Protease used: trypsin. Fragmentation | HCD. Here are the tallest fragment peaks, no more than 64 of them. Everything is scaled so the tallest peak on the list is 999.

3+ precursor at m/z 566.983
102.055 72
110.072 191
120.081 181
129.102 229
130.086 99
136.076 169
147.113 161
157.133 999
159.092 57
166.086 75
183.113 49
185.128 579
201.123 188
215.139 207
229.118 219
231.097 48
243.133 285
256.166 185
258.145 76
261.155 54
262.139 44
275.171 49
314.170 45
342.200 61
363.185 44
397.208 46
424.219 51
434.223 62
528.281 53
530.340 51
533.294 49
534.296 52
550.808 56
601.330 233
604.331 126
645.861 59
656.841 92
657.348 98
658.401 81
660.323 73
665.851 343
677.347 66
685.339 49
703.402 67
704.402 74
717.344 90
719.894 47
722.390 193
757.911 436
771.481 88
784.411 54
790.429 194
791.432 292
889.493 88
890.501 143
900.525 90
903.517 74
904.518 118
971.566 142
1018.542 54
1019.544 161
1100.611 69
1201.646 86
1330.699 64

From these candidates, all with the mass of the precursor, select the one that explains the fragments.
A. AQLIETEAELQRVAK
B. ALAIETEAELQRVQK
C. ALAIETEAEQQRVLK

The answer is B.

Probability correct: 0.99
Annotated peaks: 147.113 y(1); 275.171 y(2); 530.340 y(4); 658.401 y(5); 771.481 y(6); 900.525 y(7); 971.566 y(8); 1100.611 y(9); 550.808 y(9)^2; 1201.646 y(10); 601.330 y(10)^2; 1330.699 y(11); 665.851 y(11)^2; 722.390 y(12)^2; 757.911 y(13)^2; 185.128 b(2); 256.166 b(3); 129.102 y(1)-H2O; 130.086 y(1)-NH3; 258.145 y(2)-NH3; 656.841 y(11)-H2O^2; 157.133 a(2); 215.139 int(IE-CO); 231.097 int(ET); 243.133 int(IE); 314.170 int(AIE); 102.055 immonium E; 657.348 y(11)-H2O^2 M+1